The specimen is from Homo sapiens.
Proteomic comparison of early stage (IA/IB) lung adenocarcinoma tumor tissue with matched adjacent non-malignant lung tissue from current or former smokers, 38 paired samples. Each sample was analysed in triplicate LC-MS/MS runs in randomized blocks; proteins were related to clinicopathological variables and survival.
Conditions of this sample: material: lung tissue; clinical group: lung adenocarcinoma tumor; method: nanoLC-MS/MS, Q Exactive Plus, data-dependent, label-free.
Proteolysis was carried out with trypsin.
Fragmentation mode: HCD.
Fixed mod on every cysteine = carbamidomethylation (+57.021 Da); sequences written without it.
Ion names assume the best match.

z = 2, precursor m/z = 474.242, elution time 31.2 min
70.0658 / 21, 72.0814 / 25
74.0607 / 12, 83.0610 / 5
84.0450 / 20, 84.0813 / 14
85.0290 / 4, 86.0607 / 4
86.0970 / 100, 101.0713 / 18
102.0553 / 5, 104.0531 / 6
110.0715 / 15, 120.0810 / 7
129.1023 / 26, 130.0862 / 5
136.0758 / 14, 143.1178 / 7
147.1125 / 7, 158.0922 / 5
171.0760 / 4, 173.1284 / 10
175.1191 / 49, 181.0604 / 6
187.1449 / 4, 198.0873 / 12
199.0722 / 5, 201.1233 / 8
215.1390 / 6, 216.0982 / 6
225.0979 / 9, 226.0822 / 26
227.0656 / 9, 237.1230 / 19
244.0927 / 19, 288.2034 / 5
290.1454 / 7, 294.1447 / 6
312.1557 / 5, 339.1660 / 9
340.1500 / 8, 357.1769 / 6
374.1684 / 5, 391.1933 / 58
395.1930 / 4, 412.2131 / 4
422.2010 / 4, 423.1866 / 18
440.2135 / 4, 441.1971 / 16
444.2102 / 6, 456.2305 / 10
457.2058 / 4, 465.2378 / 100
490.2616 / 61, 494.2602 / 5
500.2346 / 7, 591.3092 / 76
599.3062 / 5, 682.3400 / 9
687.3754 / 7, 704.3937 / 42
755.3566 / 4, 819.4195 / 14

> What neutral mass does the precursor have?
It comes to 946.469 Da, via (m/z − 1.00728) × 2.

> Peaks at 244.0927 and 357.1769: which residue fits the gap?
The residue matching the gap of 113.0842 is leucine or isoleucine (L/I), residue mass 113.0841.

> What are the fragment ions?
  465.24 precursor-H2O++
  86.10 imm L/I
  591.31 y5
  490.26 y4
  391.19 y3
  175.12 y1
  704.39 y6
  226.08 b2-H2O
  72.08 imm V
  84.05 imm Q-NH3
  244.09 b2
  237.12 y4-NH3++
  101.07 a1
  441.20 b4-NH3
  819.42 y7
  74.06 imm T
  173.13 int(TV-CO)
  227.07 b2-NH3
  339.17 b3-H2O
  340.15 b3-NH3
  201.12 int(TV)
  290.15 y2
  216.10 a2
  215.14 int(LT)
  357.18 b3
  158.09 y1-NH3
  374.17 y3-NH3
  187.14 int(LT-CO)
  755.36 b7-H2O
  440.21 b4-H2O

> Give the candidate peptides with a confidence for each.
#1 QN[Deamidated]LTVTDR (prob. 99%)

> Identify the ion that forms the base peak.
m/z 465.2378 represents precursor-H2O++, namely the whole peptide after loss of water.

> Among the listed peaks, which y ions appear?
y1, y2, y3, y4, y5, y6 and y7.

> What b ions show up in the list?
b2 and b3.